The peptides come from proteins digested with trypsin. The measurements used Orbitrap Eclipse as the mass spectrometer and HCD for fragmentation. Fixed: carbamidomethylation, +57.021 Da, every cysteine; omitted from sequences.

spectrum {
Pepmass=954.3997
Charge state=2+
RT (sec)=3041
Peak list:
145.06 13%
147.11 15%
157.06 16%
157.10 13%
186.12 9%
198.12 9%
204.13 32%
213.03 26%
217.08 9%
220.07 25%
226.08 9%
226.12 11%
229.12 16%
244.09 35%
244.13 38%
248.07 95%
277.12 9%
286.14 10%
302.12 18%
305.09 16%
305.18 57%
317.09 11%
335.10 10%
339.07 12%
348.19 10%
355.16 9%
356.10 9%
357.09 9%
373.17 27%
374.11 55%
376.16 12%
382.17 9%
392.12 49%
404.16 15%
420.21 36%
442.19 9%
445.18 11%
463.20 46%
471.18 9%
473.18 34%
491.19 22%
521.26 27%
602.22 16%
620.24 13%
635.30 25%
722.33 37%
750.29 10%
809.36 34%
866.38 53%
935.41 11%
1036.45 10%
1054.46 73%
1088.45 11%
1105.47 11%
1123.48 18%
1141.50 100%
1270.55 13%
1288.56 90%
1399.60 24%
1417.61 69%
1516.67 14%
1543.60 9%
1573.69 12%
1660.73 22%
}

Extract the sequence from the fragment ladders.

From precursor m/z 954.3997 and charge 2+, the neutral mass comes to 1906.785 Da.

y ladder (C-terminus first), start = water + proton (19.018):
y1 147.11: +128.09 = K
y2 204.13: +57.02 = G
y3 305.18: +101.05 = T
y4 420.21: +115.03 = D
y5 521.26: +101.05 = T
y6 635.30: +114.04 = N
y7 722.33: +87.03 = S
y8 809.36: +87.03 = S
y9 866.38: +57.02 = G
y11 1054.46: +188.08 = maybe G + M, or S + T; order not shown
y12 1141.50: +87.04 = S
y13 1288.56: +147.06 = F
y14 1417.61: +129.05 = E
y15 1516.67: +99.06 = V
y16 1573.69: +57.02 = G
y17 1660.73: +87.04 = S
From the last y ion to the intact peptide (MH+): 247.06 = maybe C(+57.02) + S; order not shown

b fragments, read from the N-terminus, starting with one proton (1.007):
b2 248.07: +247.06 = maybe C(+57.02) + S; order not shown
b3 335.10: +87.03 = S
b4 392.12: +57.02 = G
b5 491.19: +99.07 = V
b6 620.24: +129.05 = E

What the steps support is [247.06 Da]SGVEFS[188.08 Da]GSSNTDTGK; they leave the rest open.

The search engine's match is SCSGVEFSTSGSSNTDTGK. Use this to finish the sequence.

The gap of 247.06 is SC[Carbamidomethyl], calculated 247.063.
The gap of 188.08 is TS, calculated 188.080.
Its calculated mass is 1906.785 Da, and the precursor gives 1906.785.

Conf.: 99%
Fragment matches: internal-SG 145.06 | y1 147.11 | internal-GV 157.10 | y2-H2O 186.12 | y2 204.13 | internal-TD 217.08 | a2 220.07 | internal-SGV-H2O 226.12 | internal-VE 229.12 | internal-SGV 244.13 | b2 248.07 | internal-EF 277.12 | internal-GVE 286.14 | internal-CSG 305.09 | y3 305.18 | b3-H2O 317.09 | b3 335.10 | internal-SGVE 373.17 | b4-H2O 374.11 | b4 392.12 | internal-CSGV 404.16 | y4 420.21 | a5 463.20 | b5-H2O 473.18 | b5 491.19 | y5 521.26 | b6-H2O 602.22 | b6 620.24 | y6 635.30 | y7 722.33 | y8 809.36 | y9 866.38 | y10-H2O 935.41 | y11-H2O 1036.45 | y11 1054.46 | y12-H2O 1123.48 | y12 1141.50 | y13-H2O 1270.55 | y13 1288.56 | y14-H2O 1399.60 | y14 1417.61 | y15 1516.67 | y16 1573.69 | y17 1660.73